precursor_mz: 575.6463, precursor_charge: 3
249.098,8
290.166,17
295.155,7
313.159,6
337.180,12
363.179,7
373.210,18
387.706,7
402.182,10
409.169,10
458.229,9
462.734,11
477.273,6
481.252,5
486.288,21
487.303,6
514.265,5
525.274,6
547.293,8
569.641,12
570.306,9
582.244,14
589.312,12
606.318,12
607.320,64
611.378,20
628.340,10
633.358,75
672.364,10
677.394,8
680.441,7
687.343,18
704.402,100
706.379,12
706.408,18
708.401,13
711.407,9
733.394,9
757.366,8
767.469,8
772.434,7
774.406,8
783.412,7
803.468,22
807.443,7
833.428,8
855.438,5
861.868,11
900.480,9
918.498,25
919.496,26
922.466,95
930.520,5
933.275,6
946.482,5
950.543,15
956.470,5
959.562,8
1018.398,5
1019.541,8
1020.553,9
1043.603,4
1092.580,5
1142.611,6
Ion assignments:
b6-H2O(2+)	295.16
y3	373.21
y4	486.29
precursor-H2O(3+)	569.64
b6-H2O	589.31
b6	607.32
y5	633.36
y6	704.40
b7	706.38
y7	803.47
b8	807.44
y8-H2O	900.48
y8	918.50
y8 iso1	919.50
b9	922.47
y9	1019.54
y9 iso1	1020.55
b11	1092.58
Interpretation: EAHGIVVTDVAFLPEK
Probability: 99%
Could also be: none found
Modified residues: none
Formula: C79H125N19O24
Monoisotopic mass: 1723.9145 Da
Mass error: +1.5 ppm
Intensity explained: 56%
Bond coverage: 8 of 15
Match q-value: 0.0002
Source protein: Guanine nucleotide-exchange factor SEC12 (PREB, Q9HCU5)
Position in protein: 340-355
Neutral mass: 1723.917 Da
Stretches of unproven order: E1-V6, P14-K16

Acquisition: The sample derives from Homo sapiens. The protease used was trypsin. Recorded on timsTOF Pro. The software merged each recognised isotope cluster into one peak at charge 1.